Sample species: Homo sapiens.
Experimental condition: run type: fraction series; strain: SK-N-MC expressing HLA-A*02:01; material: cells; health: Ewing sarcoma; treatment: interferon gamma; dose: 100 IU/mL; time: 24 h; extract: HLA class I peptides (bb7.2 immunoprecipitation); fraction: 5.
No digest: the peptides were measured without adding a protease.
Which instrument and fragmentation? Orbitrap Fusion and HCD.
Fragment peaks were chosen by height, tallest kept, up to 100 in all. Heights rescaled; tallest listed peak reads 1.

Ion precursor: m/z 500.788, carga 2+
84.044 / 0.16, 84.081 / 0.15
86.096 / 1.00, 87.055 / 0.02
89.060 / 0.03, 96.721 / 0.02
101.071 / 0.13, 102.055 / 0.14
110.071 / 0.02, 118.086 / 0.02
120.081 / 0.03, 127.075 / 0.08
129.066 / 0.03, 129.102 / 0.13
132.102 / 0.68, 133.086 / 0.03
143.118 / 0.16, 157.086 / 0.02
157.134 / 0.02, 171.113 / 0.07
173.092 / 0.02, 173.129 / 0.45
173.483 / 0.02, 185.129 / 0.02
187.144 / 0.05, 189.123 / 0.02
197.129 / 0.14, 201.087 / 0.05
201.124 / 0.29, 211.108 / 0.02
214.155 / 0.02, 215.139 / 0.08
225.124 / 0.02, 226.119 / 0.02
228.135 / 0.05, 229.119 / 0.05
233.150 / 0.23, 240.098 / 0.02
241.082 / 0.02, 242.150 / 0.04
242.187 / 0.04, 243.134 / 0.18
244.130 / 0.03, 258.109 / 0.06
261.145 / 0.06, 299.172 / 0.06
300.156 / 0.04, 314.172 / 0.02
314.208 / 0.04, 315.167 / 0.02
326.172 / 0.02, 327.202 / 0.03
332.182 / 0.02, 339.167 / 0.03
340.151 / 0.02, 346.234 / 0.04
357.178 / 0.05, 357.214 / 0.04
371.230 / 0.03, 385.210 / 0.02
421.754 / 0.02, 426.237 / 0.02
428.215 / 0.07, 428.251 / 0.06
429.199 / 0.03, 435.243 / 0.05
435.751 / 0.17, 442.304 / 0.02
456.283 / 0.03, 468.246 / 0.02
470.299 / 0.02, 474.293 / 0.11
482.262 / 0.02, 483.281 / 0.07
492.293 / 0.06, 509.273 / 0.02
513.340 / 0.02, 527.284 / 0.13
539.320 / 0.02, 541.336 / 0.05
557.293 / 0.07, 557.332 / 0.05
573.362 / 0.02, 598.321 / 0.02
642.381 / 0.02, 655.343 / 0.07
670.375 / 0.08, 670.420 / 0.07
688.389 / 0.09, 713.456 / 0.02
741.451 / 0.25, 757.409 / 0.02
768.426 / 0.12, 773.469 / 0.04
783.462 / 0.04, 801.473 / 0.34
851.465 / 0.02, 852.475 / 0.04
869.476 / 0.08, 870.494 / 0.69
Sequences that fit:
#1 GLQEVQITL (very high)
Calculated mass: 999.5601 Da
Explained intensity: 41%
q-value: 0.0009
Observed mass: 999.561 Da
Order not shown by the fragments: G1-L2
Marked peaks:
84.044,imm(E-18)
86.096,imm(L/I)
101.071,imm(Q)
102.055,imm(E)
132.102,y1
143.118,a2
171.113,b2
215.139,y2-18
233.150,y2
299.172,b3
339.167,int(QEV-18)
346.234,y3
357.178,int(QEV)
428.215,b4
456.283,y4-18
474.293,y4
509.273,b5-18
527.284,b5
573.362,y5
655.343,b6
768.426,b7
851.465,b8-18
869.476,b8
Further peaks fit a co-eluting peptide: SLLKDLAEI, charge 2, m/z 501.30; its peaks: b2 201.124, y2 261.145, b3 314.208, y3 332.182, b4 442.304, b5 557.332, b6 670.420, y6 688.389, b7 741.451, y7 801.473, b8 870.494